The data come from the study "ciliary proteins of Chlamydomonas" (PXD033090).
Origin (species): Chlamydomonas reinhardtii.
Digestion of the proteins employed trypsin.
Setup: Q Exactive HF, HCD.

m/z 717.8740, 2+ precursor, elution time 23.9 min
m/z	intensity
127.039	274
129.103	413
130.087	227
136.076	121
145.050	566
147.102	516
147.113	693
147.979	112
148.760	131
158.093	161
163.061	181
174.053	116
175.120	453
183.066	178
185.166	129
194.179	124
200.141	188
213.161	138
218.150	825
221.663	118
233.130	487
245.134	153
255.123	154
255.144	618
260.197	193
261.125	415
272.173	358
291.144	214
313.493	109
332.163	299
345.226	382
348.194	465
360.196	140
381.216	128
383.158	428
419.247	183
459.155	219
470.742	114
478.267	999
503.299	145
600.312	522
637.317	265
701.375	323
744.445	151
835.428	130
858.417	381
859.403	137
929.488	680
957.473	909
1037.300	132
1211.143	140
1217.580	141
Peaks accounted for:
y1-H2O: 129.10
y1-NH3: 130.09
Y immonium: 136.08
y1: 147.11
y2-H2O: 200.14
y2: 218.15
int. PYA: 332.16
y3: 381.22
y4: 478.27
b6: 600.31
y9: 835.43
b10: 858.42
b11: 957.47
b13: 1217.58
Proposed peptide: RGALSN[+0.9840]GGGSVPYAK
Posterior probability: 40%
Neutral mass: 1433.733 Da